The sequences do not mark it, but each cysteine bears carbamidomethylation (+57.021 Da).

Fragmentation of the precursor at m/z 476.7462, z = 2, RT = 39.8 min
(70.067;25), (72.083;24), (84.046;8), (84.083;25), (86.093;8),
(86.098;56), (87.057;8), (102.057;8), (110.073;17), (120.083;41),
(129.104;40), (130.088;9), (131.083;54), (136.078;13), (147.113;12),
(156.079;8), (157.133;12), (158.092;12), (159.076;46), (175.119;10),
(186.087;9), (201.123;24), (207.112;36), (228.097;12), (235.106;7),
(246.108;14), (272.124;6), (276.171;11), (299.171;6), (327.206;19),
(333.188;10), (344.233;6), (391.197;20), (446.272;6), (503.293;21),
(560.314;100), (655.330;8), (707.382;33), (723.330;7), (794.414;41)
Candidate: SASFGGLASR (99%)
Chemical formula: C40H65N13O14; Matched intensity: 61%; Cleavages seen: 7 of 9; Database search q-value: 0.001; Observed mass: 951.478 Da; Order taken from the database: S1-A2, A8-S9
Assigned peaks: 560.314 [y6], 86.098 [imm L/I], 131.083 [a2], 159.076 [b2], 120.083 [imm F], 794.414 [y8], 207.112 [int(SF-CO)], 707.382 [y7], 503.293 [y5], 246.108 [b3], 228.097 [b3-H2O], 158.092 [y1-NH3], 175.119 [y1], 333.188 [y3], 235.106 [int(SF)], 299.171 [int(GGLA)], 446.272 [y4]

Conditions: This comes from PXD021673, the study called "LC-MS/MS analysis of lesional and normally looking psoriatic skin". Sampled organism(s): Homo sapiens. Conditions of this sample: material: healthy skin; clinical group: healthy volunteer. Digest: trypsin. Fragmentation by HCD; spectra measured on Q Exactive.